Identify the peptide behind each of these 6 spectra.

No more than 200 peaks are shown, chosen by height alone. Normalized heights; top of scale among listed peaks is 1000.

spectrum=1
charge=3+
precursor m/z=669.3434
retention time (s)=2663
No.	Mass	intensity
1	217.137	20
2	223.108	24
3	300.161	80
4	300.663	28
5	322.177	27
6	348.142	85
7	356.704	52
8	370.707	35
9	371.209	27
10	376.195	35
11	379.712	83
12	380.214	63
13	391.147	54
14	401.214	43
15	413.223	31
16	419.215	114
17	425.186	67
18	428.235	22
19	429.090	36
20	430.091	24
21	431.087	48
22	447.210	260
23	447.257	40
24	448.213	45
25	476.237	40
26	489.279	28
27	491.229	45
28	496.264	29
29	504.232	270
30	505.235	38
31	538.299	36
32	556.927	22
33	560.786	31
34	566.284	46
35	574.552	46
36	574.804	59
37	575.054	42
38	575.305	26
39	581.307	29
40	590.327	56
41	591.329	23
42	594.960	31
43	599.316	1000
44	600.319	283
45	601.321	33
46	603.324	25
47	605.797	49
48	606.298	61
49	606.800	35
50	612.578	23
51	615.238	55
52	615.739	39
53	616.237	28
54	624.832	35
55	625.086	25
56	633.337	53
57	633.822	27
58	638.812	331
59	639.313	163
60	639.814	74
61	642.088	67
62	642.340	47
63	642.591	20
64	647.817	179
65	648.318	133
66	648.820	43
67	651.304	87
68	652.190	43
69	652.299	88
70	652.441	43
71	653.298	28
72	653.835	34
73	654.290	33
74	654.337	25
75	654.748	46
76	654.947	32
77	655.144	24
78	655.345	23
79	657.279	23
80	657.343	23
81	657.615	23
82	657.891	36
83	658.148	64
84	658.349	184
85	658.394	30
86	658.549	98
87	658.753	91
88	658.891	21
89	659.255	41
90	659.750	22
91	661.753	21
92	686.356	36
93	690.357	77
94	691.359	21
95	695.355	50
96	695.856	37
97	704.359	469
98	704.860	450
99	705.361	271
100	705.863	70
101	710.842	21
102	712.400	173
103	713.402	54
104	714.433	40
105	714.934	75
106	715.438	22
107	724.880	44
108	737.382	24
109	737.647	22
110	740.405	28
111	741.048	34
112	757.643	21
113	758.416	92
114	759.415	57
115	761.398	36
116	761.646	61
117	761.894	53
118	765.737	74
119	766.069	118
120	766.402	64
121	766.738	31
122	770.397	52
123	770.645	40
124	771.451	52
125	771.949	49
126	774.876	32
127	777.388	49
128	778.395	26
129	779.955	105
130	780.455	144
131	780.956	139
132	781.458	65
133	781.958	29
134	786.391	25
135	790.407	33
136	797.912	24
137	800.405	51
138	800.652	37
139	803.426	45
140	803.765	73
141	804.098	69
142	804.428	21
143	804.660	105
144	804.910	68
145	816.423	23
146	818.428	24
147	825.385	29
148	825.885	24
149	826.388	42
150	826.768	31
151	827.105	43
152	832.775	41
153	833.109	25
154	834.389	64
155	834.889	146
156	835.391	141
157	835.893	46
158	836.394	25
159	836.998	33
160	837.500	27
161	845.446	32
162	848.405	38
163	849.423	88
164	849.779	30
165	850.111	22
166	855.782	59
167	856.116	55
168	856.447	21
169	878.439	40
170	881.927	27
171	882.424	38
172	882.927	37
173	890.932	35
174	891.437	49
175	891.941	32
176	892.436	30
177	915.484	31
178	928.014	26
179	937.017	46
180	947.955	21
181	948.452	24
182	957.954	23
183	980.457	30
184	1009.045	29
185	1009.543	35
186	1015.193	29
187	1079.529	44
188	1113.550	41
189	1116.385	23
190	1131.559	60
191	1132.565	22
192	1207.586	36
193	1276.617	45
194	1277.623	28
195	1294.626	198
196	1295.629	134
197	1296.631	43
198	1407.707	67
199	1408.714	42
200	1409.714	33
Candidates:
1) ILELM[+15.9949]EAVDTYIPTPER (prob. 90%)
Modifications: oxidation on M5 | Error: +0.3 ppm | Backbone bonds with an ion: 6 of 16 | Precursor neutral mass: 2005.008 Da
Labelled peaks: [(300.161, "y5²⁺"), (300.663, "y5²⁺+i"), (356.704, "y6²⁺"), (401.214, "y3"), (581.307, "y5-H2O"), (599.316, "y5"), (600.319, "y5+i"), (601.321, "y5+2i"), (712.400, "y6"), (713.402, "y6+i"), (816.423, "b7"), (915.484, "b8"), (1113.550, "b10-H2O"), (1131.559, "b10"), (1132.565, "b10+i"), (1276.617, "b11-H2O"), (1277.623, "b11-H2O+i"), (1294.626, "b11"), (1295.629, "b11+i"), (1296.631, "b11+2i"), (1407.707, "b12"), (1408.714, "b12+i"), (1409.714, "b12+2i")]

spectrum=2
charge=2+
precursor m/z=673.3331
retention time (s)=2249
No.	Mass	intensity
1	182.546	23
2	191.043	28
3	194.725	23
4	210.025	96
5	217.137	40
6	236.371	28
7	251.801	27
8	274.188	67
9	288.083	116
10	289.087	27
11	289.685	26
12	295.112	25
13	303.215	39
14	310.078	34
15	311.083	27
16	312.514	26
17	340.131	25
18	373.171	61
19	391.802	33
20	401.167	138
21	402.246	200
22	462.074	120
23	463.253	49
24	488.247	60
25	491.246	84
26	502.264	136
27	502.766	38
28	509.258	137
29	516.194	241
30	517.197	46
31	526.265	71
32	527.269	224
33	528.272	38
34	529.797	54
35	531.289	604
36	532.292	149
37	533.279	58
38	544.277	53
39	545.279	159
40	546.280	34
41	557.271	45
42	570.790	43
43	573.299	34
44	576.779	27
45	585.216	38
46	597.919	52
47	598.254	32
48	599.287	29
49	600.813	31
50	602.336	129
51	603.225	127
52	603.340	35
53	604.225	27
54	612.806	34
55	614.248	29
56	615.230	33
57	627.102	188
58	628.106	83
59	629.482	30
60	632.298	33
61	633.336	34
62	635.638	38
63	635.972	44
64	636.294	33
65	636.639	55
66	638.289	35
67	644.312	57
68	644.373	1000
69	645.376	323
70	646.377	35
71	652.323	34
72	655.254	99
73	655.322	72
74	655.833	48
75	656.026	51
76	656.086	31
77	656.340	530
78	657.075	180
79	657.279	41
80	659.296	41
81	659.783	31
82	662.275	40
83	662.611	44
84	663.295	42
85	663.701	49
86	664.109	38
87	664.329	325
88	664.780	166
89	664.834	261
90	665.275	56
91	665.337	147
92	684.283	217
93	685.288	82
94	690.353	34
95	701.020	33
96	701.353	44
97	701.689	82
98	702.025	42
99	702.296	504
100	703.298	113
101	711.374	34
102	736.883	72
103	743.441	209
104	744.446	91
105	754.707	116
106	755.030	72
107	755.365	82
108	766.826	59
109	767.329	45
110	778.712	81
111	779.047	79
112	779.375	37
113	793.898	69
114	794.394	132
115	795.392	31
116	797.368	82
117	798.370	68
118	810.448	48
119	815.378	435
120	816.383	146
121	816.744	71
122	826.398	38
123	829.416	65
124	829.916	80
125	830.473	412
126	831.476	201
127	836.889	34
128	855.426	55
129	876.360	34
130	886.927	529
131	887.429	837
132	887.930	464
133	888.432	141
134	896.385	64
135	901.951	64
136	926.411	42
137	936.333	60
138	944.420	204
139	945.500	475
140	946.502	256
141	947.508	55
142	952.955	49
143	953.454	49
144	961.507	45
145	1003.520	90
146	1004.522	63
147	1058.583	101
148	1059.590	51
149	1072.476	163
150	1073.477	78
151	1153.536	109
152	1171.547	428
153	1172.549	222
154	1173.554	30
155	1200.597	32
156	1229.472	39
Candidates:
1) DGDLDSVIEQVR (prob. 99%)
Modifications: none | Error: -0.4 ppm | Backbone bonds with an ion: 9 of 11 | Precursor neutral mass: 1344.652 Da
Labelled peaks: [(274.188, "y2"), (288.083, "b3"), (289.087, "b3+i"), (373.171, "a4"), (401.167, "b4"), (402.246, "y3"), (516.194, "b5"), (517.197, "b5+i"), (529.797, "y9²⁺"), (531.289, "y4"), (532.292, "y4+i"), (585.216, "b6-H2O"), (603.225, "b6"), (604.225, "b6+i"), (644.373, "y5"), (645.376, "y5+i"), (646.377, "y5+2i"), (664.329, "precursor-H2O²⁺"), (664.834, "precursor-H2O²⁺+i"), (665.337, "precursor-H2O²⁺+2i"), (684.283, "b7-H2O"), (685.288, "b7-H2O+i"), (702.296, "b7"), (703.298, "b7+i"), (743.441, "y6"), (744.446, "y6+i"), (797.368, "b8-H2O"), (798.370, "b8-H2O+i"), (815.378, "b8"), (816.383, "b8+i"), (830.473, "y7"), (831.476, "y7+i"), (926.411, "b9-H2O"), (944.420, "b9"), (945.500, "y8"), (946.502, "y8+i"), (947.508, "y8+2i"), (1058.583, "y9"), (1059.590, "y9+i"), (1072.476, "b10"), (1073.477, "b10+i"), (1153.536, "b11-H2O"), (1171.547, "b11"), (1172.549, "b11+i"), (1173.554, "b11+2i")]

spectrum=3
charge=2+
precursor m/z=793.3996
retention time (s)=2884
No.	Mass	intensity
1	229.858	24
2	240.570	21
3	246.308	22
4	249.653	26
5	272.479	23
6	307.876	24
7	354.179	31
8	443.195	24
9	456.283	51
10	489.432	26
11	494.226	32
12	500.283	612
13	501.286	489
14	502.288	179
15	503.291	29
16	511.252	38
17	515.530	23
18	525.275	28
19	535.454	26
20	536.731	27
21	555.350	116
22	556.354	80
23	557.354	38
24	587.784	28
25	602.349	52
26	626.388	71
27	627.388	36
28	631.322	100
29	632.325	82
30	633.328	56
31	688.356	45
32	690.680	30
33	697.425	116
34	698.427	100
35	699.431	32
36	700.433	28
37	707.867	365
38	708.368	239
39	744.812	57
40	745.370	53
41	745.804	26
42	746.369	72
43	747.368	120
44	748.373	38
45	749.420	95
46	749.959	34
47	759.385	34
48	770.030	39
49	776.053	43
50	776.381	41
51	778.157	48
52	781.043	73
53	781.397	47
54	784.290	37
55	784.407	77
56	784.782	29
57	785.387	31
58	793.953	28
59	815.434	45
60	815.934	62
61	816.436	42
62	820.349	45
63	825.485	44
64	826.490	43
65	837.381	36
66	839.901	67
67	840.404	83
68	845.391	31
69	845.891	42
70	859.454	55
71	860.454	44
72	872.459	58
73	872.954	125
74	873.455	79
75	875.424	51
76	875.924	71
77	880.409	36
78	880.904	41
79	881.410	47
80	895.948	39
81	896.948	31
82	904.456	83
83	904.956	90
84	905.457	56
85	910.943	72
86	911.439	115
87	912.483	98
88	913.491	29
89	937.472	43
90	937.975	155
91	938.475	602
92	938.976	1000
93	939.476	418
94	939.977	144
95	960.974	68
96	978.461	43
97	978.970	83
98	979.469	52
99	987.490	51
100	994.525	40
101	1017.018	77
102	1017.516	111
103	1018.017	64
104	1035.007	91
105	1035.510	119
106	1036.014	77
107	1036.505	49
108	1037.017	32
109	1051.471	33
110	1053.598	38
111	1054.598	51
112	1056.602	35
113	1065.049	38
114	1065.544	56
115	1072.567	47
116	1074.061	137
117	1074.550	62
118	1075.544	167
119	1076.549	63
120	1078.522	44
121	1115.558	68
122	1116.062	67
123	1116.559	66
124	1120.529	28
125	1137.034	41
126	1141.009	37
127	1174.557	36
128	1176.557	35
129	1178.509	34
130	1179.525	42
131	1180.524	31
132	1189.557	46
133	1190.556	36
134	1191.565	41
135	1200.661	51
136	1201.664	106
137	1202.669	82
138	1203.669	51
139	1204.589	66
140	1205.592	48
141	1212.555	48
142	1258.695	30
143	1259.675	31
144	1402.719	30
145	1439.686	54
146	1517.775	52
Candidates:
1) GNPLEYYFDINIK (prob. 90%)
Modifications: none | Error: +1.4 ppm | Backbone bonds with an ion: 8 of 12 | Precursor neutral mass: 1584.785 Da
Labelled peaks: [(494.226, "b5-NH3"), (511.252, "b5"), (602.349, "y5"), (707.867, "y11²⁺"), (708.368, "y11²⁺+i"), (749.420, "y6"), (820.349, "b7-NH3"), (837.381, "b7"), (912.483, "y7"), (913.491, "y7+i"), (1075.544, "y8"), (1076.549, "y8+i"), (1204.589, "y9"), (1205.592, "y9+i"), (1212.555, "b10"), (1439.686, "b12")]

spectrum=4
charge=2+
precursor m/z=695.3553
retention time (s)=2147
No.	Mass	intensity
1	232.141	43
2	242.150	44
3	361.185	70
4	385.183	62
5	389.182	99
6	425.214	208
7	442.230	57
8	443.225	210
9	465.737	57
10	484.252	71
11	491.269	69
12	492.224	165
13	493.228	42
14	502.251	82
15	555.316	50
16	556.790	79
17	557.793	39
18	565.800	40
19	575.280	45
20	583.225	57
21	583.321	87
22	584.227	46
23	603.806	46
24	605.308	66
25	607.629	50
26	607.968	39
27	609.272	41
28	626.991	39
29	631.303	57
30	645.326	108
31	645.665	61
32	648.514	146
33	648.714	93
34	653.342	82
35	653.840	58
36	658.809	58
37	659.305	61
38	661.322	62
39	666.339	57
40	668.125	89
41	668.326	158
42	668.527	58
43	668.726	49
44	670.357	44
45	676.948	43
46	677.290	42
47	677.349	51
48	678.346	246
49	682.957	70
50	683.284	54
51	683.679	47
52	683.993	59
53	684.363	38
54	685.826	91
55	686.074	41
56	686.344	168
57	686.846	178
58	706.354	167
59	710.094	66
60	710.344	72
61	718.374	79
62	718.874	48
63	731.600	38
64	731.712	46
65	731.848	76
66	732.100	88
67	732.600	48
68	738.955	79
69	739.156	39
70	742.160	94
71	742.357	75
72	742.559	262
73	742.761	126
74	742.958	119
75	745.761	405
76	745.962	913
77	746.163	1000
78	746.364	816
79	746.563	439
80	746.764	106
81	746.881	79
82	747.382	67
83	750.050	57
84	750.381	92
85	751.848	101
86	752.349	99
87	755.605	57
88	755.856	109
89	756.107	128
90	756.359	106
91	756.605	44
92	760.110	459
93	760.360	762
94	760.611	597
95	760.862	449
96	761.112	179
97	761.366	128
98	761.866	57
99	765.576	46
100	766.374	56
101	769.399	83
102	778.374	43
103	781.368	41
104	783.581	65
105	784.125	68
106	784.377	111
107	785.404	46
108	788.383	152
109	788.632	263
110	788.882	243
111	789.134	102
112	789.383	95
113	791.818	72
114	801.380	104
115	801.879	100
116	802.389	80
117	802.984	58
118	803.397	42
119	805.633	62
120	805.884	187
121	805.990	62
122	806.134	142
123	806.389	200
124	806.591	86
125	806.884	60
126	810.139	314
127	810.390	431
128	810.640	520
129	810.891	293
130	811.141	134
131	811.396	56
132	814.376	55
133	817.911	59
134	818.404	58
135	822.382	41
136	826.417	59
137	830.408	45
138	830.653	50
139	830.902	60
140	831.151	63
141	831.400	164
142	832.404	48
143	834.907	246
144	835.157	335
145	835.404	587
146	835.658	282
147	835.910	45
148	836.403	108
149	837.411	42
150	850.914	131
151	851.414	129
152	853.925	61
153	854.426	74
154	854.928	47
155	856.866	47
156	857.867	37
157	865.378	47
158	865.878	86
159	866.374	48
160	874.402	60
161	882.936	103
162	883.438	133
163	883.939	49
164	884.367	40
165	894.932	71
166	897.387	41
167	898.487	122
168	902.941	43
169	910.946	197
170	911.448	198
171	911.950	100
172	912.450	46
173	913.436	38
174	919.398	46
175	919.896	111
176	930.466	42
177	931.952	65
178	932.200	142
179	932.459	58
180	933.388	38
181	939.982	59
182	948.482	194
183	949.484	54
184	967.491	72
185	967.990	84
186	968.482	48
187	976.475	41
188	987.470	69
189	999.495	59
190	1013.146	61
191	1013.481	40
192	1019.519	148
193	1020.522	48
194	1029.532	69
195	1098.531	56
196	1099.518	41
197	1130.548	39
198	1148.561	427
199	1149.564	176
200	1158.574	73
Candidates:
1) IQEALETLMEGR (prob. 90%)
Modifications: none | Error: -0.7 ppm | Backbone bonds with an ion: 9 of 11 | Precursor neutral mass: 1388.696 Da
Labelled peaks: [(232.141, "y2"), (242.150, "b2"), (361.185, "y3"), (442.230, "b4"), (465.737, "y8-H2O²⁺"), (492.224, "y4"), (493.228, "y4+i"), (555.316, "b5"), (605.308, "y5"), (666.339, "b6-H2O"), (684.363, "b6"), (686.344, "precursor-H2O²⁺"), (686.846, "precursor-NH3²⁺"), (706.354, "y6"), (785.404, "b7"), (835.404, "y7"), (836.403, "y7+i"), (837.411, "y7+2i"), (898.487, "b8"), (930.466, "y8-H2O"), (948.482, "y8"), (949.484, "y8+i"), (1019.519, "y9"), (1020.522, "y9+i"), (1029.532, "b9"), (1130.548, "y10-H2O"), (1148.561, "y10"), (1149.564, "y10+i"), (1158.574, "b10")]

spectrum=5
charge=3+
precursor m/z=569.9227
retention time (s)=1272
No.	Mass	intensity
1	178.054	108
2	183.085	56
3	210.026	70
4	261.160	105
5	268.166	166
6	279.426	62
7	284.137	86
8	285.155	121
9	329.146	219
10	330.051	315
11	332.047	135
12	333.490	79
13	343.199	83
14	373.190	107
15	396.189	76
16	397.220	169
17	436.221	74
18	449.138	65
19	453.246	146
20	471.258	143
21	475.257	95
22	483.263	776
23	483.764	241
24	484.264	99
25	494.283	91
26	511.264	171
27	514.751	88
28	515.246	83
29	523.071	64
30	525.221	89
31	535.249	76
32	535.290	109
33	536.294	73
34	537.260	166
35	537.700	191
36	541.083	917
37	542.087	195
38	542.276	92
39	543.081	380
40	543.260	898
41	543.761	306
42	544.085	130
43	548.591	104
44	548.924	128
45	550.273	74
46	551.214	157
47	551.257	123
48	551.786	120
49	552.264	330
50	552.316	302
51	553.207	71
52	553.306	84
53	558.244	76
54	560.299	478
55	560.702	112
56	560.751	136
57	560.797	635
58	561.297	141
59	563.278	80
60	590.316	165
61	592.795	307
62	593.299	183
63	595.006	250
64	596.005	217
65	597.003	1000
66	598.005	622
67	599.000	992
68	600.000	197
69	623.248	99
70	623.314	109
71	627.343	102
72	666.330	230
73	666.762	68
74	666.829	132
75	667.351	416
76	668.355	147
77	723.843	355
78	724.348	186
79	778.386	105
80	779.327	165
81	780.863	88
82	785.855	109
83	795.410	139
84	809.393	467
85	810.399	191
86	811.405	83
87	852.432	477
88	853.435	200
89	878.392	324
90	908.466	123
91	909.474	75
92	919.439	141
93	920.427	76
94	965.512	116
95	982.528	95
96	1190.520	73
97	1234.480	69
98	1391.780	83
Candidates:
1) M[+15.9949]NDFVGPVDHGAYNR (prob. 90%)
Modifications: oxidation on M1 | Error: -0.5 ppm | Backbone bonds with an ion: 6 of 14 | Precursor neutral mass: 1706.746 Da
Labelled peaks: [(514.751, "y9²⁺"), (543.260, "y10²⁺"), (543.761, "y10²⁺+i"), (548.591, "precursor-CH4SO³⁺"), (548.924, "precursor-CH4SO³⁺+i"), (592.795, "y11²⁺"), (593.299, "y11²⁺+i"), (623.248, "b5"), (666.330, "y12²⁺"), (666.829, "y12²⁺+i"), (723.843, "y13²⁺"), (724.348, "y13²⁺+i"), (780.863, "y14²⁺")]

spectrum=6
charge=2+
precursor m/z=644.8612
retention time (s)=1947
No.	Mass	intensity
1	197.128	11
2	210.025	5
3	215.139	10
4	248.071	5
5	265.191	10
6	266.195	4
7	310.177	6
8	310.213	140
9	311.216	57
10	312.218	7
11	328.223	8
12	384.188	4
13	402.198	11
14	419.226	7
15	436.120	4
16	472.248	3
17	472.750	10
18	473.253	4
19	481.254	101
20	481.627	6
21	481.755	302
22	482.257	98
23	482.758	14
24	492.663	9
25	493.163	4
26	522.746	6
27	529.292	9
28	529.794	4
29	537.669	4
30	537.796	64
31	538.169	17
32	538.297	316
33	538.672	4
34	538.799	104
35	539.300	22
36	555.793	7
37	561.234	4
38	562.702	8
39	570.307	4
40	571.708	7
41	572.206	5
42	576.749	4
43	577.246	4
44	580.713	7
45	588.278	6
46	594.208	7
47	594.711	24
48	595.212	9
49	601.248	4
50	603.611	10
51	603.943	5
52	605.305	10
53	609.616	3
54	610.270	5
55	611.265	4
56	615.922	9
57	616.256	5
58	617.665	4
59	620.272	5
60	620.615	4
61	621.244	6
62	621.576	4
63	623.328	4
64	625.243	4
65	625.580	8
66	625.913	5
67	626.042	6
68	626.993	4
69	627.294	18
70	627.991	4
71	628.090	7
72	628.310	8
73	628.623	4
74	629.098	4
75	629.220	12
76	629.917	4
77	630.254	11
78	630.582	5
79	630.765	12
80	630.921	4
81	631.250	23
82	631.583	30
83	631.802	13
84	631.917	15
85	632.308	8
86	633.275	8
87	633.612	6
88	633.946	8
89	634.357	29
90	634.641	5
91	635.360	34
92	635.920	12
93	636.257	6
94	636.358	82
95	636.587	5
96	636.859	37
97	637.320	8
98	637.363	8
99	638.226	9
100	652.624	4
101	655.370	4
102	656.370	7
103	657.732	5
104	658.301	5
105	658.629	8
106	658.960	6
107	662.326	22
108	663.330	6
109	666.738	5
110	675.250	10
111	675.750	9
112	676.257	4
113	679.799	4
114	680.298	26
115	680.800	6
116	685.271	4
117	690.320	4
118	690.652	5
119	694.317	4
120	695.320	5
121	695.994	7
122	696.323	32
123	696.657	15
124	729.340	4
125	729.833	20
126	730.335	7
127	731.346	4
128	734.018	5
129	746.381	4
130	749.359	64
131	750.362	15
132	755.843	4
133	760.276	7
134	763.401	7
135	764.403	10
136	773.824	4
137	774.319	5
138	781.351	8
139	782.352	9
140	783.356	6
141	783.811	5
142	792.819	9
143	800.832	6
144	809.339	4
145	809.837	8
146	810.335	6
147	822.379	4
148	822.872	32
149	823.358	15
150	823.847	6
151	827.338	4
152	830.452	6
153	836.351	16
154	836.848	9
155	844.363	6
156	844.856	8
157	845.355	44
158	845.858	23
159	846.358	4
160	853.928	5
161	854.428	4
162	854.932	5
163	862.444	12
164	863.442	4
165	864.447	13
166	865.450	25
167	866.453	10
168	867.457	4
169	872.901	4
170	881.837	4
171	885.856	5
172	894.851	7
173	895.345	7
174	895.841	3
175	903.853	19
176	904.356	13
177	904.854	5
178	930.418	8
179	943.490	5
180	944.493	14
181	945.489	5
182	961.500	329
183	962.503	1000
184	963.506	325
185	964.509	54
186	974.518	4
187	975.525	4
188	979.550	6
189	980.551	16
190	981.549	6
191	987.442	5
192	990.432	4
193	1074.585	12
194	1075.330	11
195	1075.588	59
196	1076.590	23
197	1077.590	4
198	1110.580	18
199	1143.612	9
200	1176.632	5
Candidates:
1) LTIPTEPNLYK (prob. 90%)
Modifications: none | Error: +0.3 ppm | Backbone bonds with an ion: 6 of 10 | Precursor neutral mass: 1287.708 Da
Labelled peaks: [(197.128, "b2-H2O"), (215.139, "b2"), (310.177, "y2"), (310.213, "b3-H2O"), (311.216, "b3-H2O+i"), (312.218, "b3-H2O+2i"), (328.223, "b3"), (472.248, "y8-H2O²⁺"), (481.254, "y8²⁺"), (537.796, "y9²⁺"), (634.357, "y5"), (655.370, "b6"), (763.401, "y6"), (864.447, "y7"), (943.490, "y8-H2O"), (961.500, "y8"), (979.550, "b9"), (1074.585, "y9")]

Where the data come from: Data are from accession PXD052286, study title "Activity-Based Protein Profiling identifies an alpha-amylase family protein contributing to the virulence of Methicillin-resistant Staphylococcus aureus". Sample organism: Staphylococcus aureus. Activity-based protein profiling was used to find active retaining glycosidases in methicillin-resistant Staphylococcus aureus as possible drug targets. Live USA300 JE2 cells were labelled with a cocktail of three biotinylated glycosidase probes or with DMSO vehicle, in three biological replicates, and the probe-bound proteins were enriched on streptavidin and identified by LC-MS/MS. Candidate enzymes were then tested by CRISPRi silencing for growth, biofilm formation and virulence. The sample: strain: USA300 JE2; material: cells; medium: tryptic soy agar with 100 mM MgCl2; time: 24 h growth; extract: streptavidin enrichment of probe-labelled proteins. The digestion used trypsin. The instrument was LTQ Orbitrap, and the fragmentation method was CID.